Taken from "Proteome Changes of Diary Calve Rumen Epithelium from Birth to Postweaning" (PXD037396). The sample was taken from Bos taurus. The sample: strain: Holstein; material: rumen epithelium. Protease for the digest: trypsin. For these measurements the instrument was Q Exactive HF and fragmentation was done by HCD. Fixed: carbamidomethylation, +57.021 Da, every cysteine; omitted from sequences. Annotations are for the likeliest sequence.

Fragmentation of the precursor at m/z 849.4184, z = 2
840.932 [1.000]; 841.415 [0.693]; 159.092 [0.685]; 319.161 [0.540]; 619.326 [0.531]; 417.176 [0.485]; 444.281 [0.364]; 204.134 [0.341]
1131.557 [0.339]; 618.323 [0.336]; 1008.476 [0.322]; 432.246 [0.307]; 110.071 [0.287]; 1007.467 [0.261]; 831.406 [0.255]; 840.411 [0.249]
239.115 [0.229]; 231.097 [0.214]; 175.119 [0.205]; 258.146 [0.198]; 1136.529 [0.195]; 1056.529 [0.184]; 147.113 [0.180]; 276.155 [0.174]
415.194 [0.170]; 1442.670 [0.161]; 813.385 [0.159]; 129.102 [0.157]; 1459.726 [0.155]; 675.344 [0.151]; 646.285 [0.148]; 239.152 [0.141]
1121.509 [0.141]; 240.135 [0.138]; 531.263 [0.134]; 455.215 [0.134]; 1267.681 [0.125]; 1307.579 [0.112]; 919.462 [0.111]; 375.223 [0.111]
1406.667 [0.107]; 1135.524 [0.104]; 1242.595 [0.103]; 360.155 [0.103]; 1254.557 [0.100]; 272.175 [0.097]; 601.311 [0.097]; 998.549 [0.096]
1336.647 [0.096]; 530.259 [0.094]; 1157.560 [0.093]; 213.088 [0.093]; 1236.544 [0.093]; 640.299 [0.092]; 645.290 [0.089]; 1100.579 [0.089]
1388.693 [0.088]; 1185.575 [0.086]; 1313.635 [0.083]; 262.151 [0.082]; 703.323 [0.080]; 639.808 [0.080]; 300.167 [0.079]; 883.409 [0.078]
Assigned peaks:
y1+ +K	147.113
y4+ +PSL	444.281
y9+	998.549
y13+	1388.693
y14+ +A	1459.726
b2+ +HT	239.115
b12+	1254.557
y1-H2O+	129.102
b12-H2O+	1236.544
precursor-H2O++	840.411
immonium H	110.071
Best match: HTASSESPQESLPSLK (90%)
Modifications: none | Chemical formula: C71H116N20O28 | Calculated monoisotopic mass: 1696.8268 Da | Error: -2.7 ppm | Explained intensity: 15% | Bond coverage: 5 of 15 | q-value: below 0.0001 | Source protein: Utrophin (UTRN, A0AAA9TJR2) | Residues: 828-843 | Measured neutral mass: 1696.822 Da | Stretches of unproven order: H1-T2, S4-S7, P8-L12, P13-L15